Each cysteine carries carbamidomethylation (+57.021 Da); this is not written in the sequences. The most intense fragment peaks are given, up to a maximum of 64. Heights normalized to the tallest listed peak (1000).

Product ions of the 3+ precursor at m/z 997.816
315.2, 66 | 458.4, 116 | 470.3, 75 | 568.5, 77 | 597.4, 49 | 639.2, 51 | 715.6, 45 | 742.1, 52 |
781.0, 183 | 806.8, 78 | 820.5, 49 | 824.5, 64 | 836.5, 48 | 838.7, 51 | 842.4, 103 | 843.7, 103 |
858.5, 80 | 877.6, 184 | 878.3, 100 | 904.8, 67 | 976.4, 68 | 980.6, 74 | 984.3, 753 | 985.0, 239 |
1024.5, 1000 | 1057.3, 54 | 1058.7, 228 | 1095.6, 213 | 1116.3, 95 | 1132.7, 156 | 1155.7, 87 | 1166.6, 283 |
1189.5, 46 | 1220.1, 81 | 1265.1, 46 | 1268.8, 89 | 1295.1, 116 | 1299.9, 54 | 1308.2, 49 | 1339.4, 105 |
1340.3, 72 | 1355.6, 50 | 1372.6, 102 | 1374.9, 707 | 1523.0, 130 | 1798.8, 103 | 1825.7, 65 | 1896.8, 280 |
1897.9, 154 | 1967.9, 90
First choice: IALGY[Phospho]DILSEAEEQAAAAAPQAAEAAAAPK (toss-up, 55%); or IALGYDILS[Phospho]EAEEQAAAAAPQAAEAAAAPK (long shot, 5%); or anything else (toss-up, 40%)
Annotated peaks (first sequence):
| m/z | ion |
|---|---|
| 315.2 | y(3) |
| 1024.5 | y(11) |
| 1095.6 | y(12) |
| 1166.6 | y(13) |
| 470.3 | b(8)^2+ |
| 1155.7 | b(10) |
| 1355.6 | b(12) |
| 806.8 | b(14)^2+ |
| 842.4 | b(15)^2+ |
| 877.6 | b(16)^2+ |
| 1825.7 | b(17) |
| 1896.8 | b(18) |
| 1967.9 | b(19) |
| 984.3 | b(19)^2+ |
| 1132.7 | b(22)^2+ |
| 1339.4 | b(27)^2+ |
| 1374.9 | b(28)^2+ |
| 639.2 | y(7)-H2O |
| 1295.1 | b(26)-H2O^2+ or b(26)-NH3^2+ |
| 1897.9 | b(18) isotope |

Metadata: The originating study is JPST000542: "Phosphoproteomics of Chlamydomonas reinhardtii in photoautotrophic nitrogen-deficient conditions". Recorded for this sample: organism: Chlamydomonas reinhardtii; material: cells; genotype: tar1-1 mutant; medium: photoautotrophic, nitrogen-deficient, air with 5% CO2. The proteins underwent trypsin digestion. Instrument for these spectra: LTQ Orbitrap. Fragment m/z values are accurate only to about 0.5.